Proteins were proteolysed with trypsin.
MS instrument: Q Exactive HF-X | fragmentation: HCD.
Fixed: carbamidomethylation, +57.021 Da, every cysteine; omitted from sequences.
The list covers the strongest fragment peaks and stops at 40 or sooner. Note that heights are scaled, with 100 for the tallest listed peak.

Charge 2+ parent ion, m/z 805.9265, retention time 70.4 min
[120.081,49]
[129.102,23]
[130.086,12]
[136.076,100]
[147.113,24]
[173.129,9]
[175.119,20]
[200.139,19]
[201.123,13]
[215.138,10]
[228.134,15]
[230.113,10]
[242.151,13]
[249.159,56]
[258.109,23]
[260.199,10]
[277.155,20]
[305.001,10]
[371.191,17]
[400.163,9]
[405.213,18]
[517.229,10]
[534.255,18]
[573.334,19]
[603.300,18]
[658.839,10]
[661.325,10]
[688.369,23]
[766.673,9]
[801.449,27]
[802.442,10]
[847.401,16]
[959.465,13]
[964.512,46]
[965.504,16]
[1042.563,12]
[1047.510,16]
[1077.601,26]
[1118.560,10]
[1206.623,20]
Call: YLQELYLDANQIK (99%)
Mods: none | Theoretical neutral mass: 1609.8352 Da | Error: +2.0 ppm | Share of listed intensity explained: 65% | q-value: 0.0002 | Measured neutral mass: 1609.838 Da | Order taken from the database: Y1-L2, A9-Q11
Assignments:
136.076: imm Y
249.159: a2
964.512: y8
801.449: y7
1077.601: y9
147.113: y1
688.369: y6
258.109: internal QE
129.102: y1-H2O
1206.623: y10
277.155: b2
573.334: y5
405.213: b3
534.255: b4
371.191: internal LQE
242.151: internal LQ
130.086: y1-NH3
260.199: y2
230.113: internal QE-CO
658.839: y11-H2O 2+
517.229: b4-NH3